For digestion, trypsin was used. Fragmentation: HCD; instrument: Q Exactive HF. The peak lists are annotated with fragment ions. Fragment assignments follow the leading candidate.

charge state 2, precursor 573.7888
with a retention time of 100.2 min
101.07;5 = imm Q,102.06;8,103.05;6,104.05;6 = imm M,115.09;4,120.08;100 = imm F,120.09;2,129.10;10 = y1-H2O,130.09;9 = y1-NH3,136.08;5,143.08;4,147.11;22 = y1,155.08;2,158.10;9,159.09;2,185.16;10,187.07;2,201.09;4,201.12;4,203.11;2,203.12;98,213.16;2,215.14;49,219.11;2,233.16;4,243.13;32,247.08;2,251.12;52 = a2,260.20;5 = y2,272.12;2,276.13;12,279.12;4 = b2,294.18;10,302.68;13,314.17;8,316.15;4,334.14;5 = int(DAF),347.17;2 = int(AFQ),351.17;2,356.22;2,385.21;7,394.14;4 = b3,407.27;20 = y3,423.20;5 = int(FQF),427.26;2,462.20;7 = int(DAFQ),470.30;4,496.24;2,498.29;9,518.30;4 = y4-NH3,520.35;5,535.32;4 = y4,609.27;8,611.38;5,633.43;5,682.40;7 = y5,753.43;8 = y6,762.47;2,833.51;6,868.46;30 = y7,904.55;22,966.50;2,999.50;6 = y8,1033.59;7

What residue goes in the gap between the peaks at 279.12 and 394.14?
The step is 115.02; aspartate (D) has residue mass 115.03 and matches it.

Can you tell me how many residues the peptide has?
9 residues in total.

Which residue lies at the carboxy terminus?
It is lysine (K).

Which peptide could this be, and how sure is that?
1. FMDAFQFIK	0.99

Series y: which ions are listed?
y1, y2, y3, y4, y5, y6, y7 and y8.